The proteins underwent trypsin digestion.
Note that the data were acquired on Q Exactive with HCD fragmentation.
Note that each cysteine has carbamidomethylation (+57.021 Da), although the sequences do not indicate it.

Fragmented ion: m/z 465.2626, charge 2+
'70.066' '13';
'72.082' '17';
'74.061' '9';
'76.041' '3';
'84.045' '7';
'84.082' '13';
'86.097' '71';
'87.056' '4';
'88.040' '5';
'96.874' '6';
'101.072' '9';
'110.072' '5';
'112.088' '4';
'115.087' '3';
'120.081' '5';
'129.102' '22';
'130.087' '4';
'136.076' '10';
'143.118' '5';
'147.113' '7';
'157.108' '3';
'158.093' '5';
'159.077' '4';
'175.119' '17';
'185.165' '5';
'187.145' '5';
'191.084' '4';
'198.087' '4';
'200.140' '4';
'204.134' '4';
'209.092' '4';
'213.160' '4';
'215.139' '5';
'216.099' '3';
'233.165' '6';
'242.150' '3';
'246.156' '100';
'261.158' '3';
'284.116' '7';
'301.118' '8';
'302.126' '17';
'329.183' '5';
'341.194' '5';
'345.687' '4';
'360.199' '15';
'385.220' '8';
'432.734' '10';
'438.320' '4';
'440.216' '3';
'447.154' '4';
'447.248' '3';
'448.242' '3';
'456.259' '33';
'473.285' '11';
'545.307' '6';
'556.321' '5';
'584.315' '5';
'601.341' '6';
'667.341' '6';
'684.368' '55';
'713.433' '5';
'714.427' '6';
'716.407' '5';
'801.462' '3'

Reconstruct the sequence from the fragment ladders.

Precursor neutral mass is 928.511 Da (m/z 465.2626, charge state 2+).

Beginning at water plus a proton (19.018), read the y ions from the C-terminus:
y1 175.119: +156.101 = R
y3 360.199: +185.080 = a mass that would fit A + N, or G + Q
y4 473.285: +113.086 = L/I
y5 601.341: +128.056 = Q
y6 714.427: +113.086 = L/I
y7 801.462: +87.035 = S
From the end of the y ladder to the whole peptide (MH+): 128.06 = Q

b ladder, starting at 1.007 for a proton, read from the N-terminus:
b2 216.099: +215.092 = a mass that would fit N + T, or Q + S
b3 329.183: +113.084 = L/I

Combined: QSLQL[185.080]R. These steps give only the mass of each gap. L is written for L/I.

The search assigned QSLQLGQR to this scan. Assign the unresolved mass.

185.080: GQ, 185.080 by calculation
The whole peptide comes to 928.509 Da, against 928.511 measured.

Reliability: almost certain
Fragment annotation: imm. Q-NH3 = 84.045, imm. L/I = 86.097, a1 = 101.072, imm. R-NH3 = 112.088, y1-H2O = 157.108, y1-NH3 = 158.093, y1 = 175.119, b2-H2O = 198.087, b2 = 216.099, b3 = 329.183, y3 = 360.199, b4-NH3 = 440.216, parent-H2O++ = 456.259, y4 = 473.285, y5-NH3 = 584.315, y5 = 601.341, y6 = 714.427, y7 = 801.462